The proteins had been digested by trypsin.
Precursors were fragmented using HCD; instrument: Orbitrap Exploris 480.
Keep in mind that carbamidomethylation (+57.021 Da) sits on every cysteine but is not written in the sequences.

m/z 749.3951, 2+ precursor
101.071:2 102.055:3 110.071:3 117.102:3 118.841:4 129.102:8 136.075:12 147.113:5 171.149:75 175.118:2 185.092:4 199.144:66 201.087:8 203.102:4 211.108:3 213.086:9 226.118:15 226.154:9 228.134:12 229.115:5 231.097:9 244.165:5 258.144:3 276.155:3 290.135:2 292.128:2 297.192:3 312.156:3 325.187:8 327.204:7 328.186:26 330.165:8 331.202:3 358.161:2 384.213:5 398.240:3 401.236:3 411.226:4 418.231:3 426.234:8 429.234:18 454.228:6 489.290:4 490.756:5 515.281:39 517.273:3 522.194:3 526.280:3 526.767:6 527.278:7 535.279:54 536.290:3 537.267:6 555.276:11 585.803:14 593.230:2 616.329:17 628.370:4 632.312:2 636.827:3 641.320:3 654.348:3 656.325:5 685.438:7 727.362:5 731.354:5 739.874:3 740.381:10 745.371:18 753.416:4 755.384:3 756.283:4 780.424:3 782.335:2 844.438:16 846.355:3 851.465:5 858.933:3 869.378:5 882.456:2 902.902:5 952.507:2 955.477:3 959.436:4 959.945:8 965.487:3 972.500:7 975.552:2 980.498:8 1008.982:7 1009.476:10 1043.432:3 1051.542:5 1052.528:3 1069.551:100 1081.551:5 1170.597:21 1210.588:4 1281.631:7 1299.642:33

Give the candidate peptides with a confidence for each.
VVETPQVETPKAEA (99%)

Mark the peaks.
101.071,Imm-Q
102.055,Imm-E
171.149,a2
199.144,b2
201.087,y2-H2O
203.102,internal-ET-CO
213.086,internal-ET-H2O
226.118,internal-PQ
226.154,internal-PK
228.134,internal-QV
231.097,internal-ET
290.135,y3
297.192,internal-PKA
312.156,internal-VET-H2O
325.187,internal-PQV
327.204,internal-TPK
328.186,b3
330.165,internal-VET
398.240,internal-TPKA
401.236,a4
411.226,b4-H2O
418.231,y4
426.234,internal-TPQV
429.234,b4
454.228,internal-PQVE
515.281,y5
526.767,y10-NH3^2+
535.279,y10^2+
555.276,internal-PQVET
585.803,y11^2+
616.329,y6
641.320,y12-H2O^2+
654.348,b6
727.362,y7-H2O
740.381,p-H2O^2+
745.371,y7
753.416,b7
844.438,y8
882.456,b8
955.477,y9-NH3
965.487,b9-H2O
972.500,y9
1051.542,y10-H2O
1052.528,y10-NH3
1069.551,y10
1170.597,y11
1281.631,y12-H2O
1299.642,y12

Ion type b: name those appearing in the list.
b2, b3, b4, b6, b7 and b8.

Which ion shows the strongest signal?
m/z 1069.551 is due to y10, that is, the last 10 residues (PQVETPKAEA), charge 1+.

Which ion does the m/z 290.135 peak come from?
Peak m/z 290.135 -> y3: the last 3 residues (AEA), charge 1+.

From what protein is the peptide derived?
Ion-translocating oxidoreductase complex subunit B (rnfB, A0A6N2SIC3, Bacteroides intestinalis), residues 311 to 324.